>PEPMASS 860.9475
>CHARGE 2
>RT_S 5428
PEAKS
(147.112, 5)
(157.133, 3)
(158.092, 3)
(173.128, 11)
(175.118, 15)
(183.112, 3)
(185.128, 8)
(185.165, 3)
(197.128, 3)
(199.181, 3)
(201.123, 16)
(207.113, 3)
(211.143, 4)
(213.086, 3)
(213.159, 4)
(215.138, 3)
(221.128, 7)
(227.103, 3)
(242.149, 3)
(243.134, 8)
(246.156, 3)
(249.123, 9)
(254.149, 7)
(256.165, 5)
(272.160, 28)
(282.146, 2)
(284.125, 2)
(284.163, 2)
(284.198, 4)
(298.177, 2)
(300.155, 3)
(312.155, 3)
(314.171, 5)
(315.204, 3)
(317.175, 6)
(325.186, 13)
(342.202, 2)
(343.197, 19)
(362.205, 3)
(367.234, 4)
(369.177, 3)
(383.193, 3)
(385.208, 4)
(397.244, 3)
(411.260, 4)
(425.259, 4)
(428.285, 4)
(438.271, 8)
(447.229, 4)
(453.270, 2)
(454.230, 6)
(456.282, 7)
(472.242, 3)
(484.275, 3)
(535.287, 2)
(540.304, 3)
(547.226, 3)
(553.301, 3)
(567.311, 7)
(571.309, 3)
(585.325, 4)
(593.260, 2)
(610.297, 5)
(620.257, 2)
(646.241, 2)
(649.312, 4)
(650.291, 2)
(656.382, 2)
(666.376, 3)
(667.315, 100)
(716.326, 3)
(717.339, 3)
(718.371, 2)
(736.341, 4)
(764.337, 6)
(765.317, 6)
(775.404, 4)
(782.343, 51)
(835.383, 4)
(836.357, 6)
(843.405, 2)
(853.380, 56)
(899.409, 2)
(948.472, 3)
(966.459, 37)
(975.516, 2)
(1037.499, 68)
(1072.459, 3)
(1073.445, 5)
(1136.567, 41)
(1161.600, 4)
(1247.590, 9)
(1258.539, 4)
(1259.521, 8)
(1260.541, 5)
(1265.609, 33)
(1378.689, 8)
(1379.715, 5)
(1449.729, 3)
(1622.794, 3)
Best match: SLAALEVALAN[Deamidated]GYSNAR 99%
PTMs: deamidation on N11 | Explained intensity: 77% | Backbone bonds with an ion: 14 of 16 | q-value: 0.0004 | Protein: Rhodanese domain-containing protein (g.29833, A0A1B6G2F7) | Location: 167-183
Fragment annotation:
ion	m/z
int. LA-CO	157.133
y1-NH3	158.092
a2	173.128
y1	175.118
b2-H2O	183.112
int. LA	185.128
b2	201.123
int. LE-CO	215.138
int. LE	243.134
y2	246.156
b3-H2O	254.149
int. LAA	256.165
b3	272.160
int. EVA-H2O	282.146
int. VAL	284.198
int. EVA	300.155
int. ALE	314.171
a4	315.204
b4-H2O	325.186
int. LEV	342.202
b4	343.197
int. AALE	385.208
a5	428.285
b5-H2O	438.271
y4	447.229
b5	456.282
b6-H2O	567.311
b6	585.325
y5-NH3	593.260
y5	610.297
y6-NH3	650.291
b7-H2O	666.376
y6	667.315
y7-H2O	764.337
y7-NH3	765.317
y7	782.343
y8-NH3	836.357
y8	853.380
y9	966.459
y10	1037.499
y11	1136.567
y12-H2O	1247.590
y12	1265.609
y13	1378.689
y14	1449.729

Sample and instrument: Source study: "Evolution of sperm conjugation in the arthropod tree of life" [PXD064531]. Conditions of this sample: organism: Cuerna striata; material: spermatostyles (pooled from several males); extract: SDS-PAGE gel slice, in-gel tryptic digest; fraction: gel slice 4. Protease for the digest: trypsin. Measurements were performed with Orbitrap Fusion Lumos as the instrument.